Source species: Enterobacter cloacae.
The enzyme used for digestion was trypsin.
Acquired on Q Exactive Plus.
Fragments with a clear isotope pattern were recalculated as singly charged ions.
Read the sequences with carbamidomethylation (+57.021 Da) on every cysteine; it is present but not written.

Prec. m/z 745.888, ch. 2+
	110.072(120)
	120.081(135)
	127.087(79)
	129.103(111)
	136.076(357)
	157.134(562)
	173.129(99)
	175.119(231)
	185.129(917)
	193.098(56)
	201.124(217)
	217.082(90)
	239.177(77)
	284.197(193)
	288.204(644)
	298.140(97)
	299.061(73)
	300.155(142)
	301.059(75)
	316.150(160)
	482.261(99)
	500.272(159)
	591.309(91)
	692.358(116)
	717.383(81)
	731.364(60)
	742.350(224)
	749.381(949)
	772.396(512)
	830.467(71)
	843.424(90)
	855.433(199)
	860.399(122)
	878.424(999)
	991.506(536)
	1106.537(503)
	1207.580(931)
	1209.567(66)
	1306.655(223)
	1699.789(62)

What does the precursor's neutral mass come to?
The expression (m/z − 1.00728) × 2 evaluates to 1489.761 Da.

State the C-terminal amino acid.
Arginine, written R.

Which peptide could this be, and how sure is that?
AIVTDIEGTTSDIR
Certainty: secure
Runners-up: none close

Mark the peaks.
{"a2": 157.134, "internal-VT-28": 173.129, "y1": 175.119, "b2": 185.129, "internal-VT": 201.124, "internal-TD": 217.082, "b3": 284.197, "y2": 288.204, "internal-VTD-18": 298.140, "internal-IEG": 300.155, "internal-VTD": 316.150, "b5-18": 482.261, "b5": 500.272, "y5": 591.309, "y6": 692.358, "y7-18": 731.364, "y7": 749.381, "y8": 878.424, "y9": 991.506, "y10": 1106.537, "y11": 1207.580, "y12": 1306.655}

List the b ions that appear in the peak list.
b2, b3 and b5.

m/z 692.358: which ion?
The peak at m/z 692.358 comes from y6, that is, the last 6 residues (TTSDIR), charge 1+.